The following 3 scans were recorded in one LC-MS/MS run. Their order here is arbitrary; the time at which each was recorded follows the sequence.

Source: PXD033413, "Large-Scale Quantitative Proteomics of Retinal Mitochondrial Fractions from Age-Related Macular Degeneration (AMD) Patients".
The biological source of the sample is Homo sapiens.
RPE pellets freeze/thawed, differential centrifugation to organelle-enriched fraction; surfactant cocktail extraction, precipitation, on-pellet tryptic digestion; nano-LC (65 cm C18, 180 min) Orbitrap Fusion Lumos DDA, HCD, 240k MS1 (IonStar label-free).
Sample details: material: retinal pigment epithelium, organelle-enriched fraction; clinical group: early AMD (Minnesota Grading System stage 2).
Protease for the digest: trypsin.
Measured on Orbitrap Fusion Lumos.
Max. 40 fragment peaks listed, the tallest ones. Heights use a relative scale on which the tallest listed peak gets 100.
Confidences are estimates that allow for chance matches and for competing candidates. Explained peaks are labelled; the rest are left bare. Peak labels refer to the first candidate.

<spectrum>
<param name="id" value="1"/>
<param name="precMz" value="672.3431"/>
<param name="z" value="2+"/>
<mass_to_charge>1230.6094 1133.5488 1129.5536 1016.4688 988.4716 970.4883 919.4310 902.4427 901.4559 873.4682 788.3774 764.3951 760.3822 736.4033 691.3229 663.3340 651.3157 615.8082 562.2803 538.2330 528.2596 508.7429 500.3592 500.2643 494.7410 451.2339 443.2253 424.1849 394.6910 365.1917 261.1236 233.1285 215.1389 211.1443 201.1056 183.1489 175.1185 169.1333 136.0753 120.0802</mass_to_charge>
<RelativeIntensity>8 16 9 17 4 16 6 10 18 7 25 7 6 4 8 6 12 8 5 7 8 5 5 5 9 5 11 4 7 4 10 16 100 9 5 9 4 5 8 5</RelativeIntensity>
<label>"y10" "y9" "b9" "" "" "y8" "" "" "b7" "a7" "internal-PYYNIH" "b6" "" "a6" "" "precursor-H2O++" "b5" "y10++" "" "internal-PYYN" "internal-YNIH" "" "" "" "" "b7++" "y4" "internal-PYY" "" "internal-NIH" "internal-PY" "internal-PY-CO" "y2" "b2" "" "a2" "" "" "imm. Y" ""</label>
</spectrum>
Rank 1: IPYYNIHPMPV (confident, 99%)
Elution time: 90.7 minutes

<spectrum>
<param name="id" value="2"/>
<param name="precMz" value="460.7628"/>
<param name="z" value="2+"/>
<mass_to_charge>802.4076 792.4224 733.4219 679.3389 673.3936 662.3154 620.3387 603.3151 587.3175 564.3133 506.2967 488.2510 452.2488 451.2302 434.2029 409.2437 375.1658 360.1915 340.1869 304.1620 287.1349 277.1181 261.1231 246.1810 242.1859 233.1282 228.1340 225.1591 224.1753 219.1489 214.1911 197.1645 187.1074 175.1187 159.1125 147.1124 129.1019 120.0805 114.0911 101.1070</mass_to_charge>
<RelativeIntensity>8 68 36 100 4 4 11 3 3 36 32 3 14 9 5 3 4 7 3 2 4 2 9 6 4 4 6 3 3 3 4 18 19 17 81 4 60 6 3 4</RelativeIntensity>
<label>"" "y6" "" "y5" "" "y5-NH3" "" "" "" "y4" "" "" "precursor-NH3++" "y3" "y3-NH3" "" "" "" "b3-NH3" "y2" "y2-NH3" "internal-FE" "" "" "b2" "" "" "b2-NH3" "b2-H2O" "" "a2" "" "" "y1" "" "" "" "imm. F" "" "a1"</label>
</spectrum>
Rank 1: KIDLFER (confident, 99%)
Elution time: 44.5 minutes

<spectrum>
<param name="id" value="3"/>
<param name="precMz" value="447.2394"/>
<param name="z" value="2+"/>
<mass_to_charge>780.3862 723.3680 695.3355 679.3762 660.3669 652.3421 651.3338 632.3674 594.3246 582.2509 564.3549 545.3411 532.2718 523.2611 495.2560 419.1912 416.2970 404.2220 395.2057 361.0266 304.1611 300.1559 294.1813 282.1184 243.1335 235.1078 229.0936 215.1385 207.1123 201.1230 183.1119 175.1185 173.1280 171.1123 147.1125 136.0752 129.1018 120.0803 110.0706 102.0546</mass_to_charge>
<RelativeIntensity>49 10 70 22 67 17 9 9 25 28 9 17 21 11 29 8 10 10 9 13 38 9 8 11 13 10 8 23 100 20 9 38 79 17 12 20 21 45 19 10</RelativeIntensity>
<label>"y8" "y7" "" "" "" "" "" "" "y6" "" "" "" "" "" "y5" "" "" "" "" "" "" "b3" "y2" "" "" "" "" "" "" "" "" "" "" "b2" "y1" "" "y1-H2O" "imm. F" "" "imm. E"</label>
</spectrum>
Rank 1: LGEVGSGFK (confident, 99%)
Elution time: 35.2 minutes